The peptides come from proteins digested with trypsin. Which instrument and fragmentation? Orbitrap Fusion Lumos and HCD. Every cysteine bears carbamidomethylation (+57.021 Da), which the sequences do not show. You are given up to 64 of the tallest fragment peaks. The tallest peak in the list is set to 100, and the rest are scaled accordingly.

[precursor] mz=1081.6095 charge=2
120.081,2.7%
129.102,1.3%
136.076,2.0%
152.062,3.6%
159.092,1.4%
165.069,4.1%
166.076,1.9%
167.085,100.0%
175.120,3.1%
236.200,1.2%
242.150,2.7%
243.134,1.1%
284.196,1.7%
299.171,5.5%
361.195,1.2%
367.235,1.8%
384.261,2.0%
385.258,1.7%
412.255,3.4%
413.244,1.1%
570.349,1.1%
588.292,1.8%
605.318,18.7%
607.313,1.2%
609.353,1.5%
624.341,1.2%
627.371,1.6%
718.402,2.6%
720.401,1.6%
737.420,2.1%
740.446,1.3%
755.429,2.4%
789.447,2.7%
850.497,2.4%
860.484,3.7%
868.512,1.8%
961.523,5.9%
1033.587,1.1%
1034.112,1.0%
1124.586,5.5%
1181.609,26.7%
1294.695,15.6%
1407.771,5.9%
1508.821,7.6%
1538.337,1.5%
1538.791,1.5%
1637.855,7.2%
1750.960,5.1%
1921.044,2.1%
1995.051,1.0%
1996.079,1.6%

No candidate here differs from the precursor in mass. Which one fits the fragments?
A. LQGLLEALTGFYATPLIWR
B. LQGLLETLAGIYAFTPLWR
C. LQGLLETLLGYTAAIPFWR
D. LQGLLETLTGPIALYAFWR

Selected: C, LQGLLETLLGYTAAIPFWR. Matched ions (b and y): 9 for A, 13 for B, 20 for C and 13 for D.

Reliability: very likely
Peak labels: 175.120 y1 | 361.195 y2 | 605.318 y4 | 718.402 y5 | 789.447 y6 | 860.484 y7 | 961.523 y8 | 1124.586 y9 | 1181.609 y10 | 1294.695 y11 | 1407.771 y12 | 1508.821 y13 | 1637.855 y14 | 1750.960 y15 | 1921.044 y17 | 242.150 b2 | 299.171 b3 | 412.255 b4 | 755.429 b7 | 868.512 b8 | 588.292 y4-NH3 | 737.420 b7-H2O | 850.497 b8-H2O | 384.261 a4 | 243.134 int(LE) | 284.196 int(GLL) | 120.081 immonium F | 136.076 immonium Y | 159.092 immonium W